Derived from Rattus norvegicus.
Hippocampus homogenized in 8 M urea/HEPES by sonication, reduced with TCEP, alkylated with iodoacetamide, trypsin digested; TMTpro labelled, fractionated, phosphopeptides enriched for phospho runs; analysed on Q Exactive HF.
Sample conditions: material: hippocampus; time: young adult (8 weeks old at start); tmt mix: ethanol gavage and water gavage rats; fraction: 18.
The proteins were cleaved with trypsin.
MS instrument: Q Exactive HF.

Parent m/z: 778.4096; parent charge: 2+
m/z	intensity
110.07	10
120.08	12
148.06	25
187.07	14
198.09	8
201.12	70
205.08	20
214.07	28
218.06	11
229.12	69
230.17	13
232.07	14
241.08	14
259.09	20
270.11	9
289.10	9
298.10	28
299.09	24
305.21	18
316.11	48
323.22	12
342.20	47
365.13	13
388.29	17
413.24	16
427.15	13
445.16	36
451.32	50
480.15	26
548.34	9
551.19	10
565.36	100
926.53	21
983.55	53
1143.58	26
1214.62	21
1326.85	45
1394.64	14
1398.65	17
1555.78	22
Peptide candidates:
1) DIIAC[Carbamidomethyl]GFDVNK[TMTpro] (confidence 0.99)
Theoretical neutral mass: 1554.8037 Da | Error: +0.6 ppm | Matched intensity: 57% | Cleavages seen: 7 of 10 | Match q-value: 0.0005 | Neutral mass: 1554.805 Da | Order not shown by the fragments: D1-I2, F7-V9
Peak assignments: 565.36 is y2; 201.12 is a2; 229.12 is b2; 983.55 is y6; 451.32 is y1; 342.20 is b3; 480.15 is internal C[Carbamidomethyl]GFD; 1143.58 is y7; 926.53 is y5; 1214.62 is y8; 305.21 is intact tag; 413.24 is b4; 232.07 is internal AC[Carbamidomethyl]; 365.13 is internal C[Carbamidomethyl]GF; 120.08 is immonium F; 218.06 is internal C[Carbamidomethyl]G; 289.10 is internal AC[Carbamidomethyl]G; 548.34 is y2-NH3